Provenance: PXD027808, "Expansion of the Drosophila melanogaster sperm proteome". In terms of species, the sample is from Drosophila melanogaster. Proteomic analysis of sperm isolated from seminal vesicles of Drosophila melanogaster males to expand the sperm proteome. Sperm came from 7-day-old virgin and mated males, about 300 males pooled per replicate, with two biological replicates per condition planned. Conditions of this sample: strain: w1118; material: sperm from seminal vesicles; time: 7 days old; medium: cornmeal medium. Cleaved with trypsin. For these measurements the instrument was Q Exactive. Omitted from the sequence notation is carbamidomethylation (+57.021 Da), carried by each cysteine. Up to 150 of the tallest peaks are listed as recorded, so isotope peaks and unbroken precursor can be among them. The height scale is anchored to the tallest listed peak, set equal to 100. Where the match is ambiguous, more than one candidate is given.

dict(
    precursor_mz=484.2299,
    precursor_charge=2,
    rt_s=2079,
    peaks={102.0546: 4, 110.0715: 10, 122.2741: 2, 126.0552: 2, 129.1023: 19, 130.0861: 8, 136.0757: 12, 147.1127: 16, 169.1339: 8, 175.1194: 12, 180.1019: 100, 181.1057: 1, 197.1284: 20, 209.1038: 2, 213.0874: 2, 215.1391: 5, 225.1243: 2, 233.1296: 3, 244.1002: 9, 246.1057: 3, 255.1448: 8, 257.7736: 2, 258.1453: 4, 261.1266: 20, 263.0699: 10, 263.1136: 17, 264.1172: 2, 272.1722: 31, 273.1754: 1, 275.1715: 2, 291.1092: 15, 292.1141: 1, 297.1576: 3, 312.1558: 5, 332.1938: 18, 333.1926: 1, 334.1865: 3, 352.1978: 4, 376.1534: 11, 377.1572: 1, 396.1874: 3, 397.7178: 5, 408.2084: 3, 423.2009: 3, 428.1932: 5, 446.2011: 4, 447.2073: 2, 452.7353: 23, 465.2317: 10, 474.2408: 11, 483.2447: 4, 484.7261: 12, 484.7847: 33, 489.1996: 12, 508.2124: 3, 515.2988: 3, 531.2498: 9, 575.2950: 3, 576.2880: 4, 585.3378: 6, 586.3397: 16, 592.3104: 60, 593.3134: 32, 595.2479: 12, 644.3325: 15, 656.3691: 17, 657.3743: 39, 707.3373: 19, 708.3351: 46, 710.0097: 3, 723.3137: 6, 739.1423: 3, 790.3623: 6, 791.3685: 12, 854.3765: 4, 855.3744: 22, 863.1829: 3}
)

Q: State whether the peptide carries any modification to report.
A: Reportable modification: yes; oxidation on M2.

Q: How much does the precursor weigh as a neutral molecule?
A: With 1.00728 as the proton mass, (m/z − 1.00728) × 2 = 966.445 Da.

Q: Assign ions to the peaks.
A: 147.11 [y1 +K]; 275.17 [y2 +Q]; 332.19 [y3 +G]; 592.31 [y5 +PY]; 707.34 [y6 +D]; 854.38 [y7 +M[Oxidation]]; 261.13 [b2 +LM[Oxidation]]; 376.15 [b3 +D]; 129.10 [y1-H2O]; 130.09 [y1-NH3]; 258.15 [y2-NH3]; 197.13 [b2-CH4SO]; 312.16 [b3-CH4SO]; 233.13 [a2]; 446.20 [PYGQ internal]; 136.08 [immonium Y]; 377.16 [b3 isotope]; 447.21 [PYGQ internal isotope]; 593.31 [y5 isotope]

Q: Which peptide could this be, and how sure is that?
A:
1. LM[Oxidation]DPYGQK (0.99)

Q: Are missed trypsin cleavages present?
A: No site was missed.